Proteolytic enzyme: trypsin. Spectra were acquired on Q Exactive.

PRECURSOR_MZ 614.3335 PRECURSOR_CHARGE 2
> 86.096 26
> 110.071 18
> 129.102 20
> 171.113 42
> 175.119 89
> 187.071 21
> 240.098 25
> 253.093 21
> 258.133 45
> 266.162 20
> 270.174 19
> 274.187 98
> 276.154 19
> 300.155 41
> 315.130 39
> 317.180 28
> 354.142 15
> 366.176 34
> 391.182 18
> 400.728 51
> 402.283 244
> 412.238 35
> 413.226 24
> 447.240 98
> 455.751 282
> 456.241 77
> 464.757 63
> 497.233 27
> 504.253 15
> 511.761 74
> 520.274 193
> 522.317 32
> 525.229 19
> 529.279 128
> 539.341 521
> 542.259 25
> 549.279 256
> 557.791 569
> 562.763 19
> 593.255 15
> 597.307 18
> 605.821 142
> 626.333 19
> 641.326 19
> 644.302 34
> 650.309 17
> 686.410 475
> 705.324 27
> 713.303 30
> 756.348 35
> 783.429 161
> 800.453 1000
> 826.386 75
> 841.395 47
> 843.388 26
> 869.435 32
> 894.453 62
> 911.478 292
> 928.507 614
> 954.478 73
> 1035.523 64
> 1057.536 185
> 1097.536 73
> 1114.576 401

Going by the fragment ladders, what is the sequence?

Neutral precursor mass: 1226.652 Da, from m/z 614.3335 at charge 2+.

y series read C-terminus first; origin at water plus a proton (19.018):
y1 175.119: +156.101 = R
y2 274.187: +99.068 = V
y3 402.283: +128.096 = K
y4 539.341: +137.058 = H
y5 686.410: +147.069 = F
y6 800.453: +114.043 = N
y7 928.507: +128.054 = Q
y 1114.576: +186.069 = a gap that could be W, or A + D, or E + G
Subtracting the last y ion from MH+: 113.08 = L/I

b series read N-terminus first; origin at a proton (1.007):
b2 171.113: +170.106 = a gap that could be A + V, or G + L/I
b3 300.155: +129.042 = E
b5 542.259: +242.104 = a gap that could be N + Q
b7 826.386: +284.127 = a gap that could be F + H
b8 954.478: +128.092 = K
From the last b ion to the whole peptide (MH+, less water): 255.17 = a gap that could be R + V

Joining the ladders at b 171.113 and y 1114.576: 57.02 = G

The matched peptide reads LGEQNFHKVR and has a calculated mass of 1226.652 Da. The ladders do not distinguish L from I.

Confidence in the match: 99%
Labelled peaks:
  86.096 L/I immonium
  110.071 H immonium
  171.113 b2
  175.119 y1
  187.071 GE internal
  266.162 HK internal
  274.187 y2
  300.155 b3
  315.130 GEQ internal
  400.728 y6++
  402.283 y3
  413.226 FHK internal
  456.241 y7-NH3++
  464.757 y7++
  520.274 y8-H2O++
  522.317 y4-NH3
  525.229 b5-NH3
  529.279 y8++
  539.341 y4
  542.259 b5
  549.279 y9-NH3++
  557.791 y9++
  605.821 parent-NH3++
  686.410 y5
  783.429 y6-NH3
  800.453 y6
  826.386 b7
  911.478 y7-NH3
  928.507 y7
  954.478 b8
  1114.576 y9
Probable co-eluting peptide: NNQIDHIDEK (2+, m/z 613.29): y2 276.154, y3 391.182, y5 641.326, y6 756.348, y7 869.435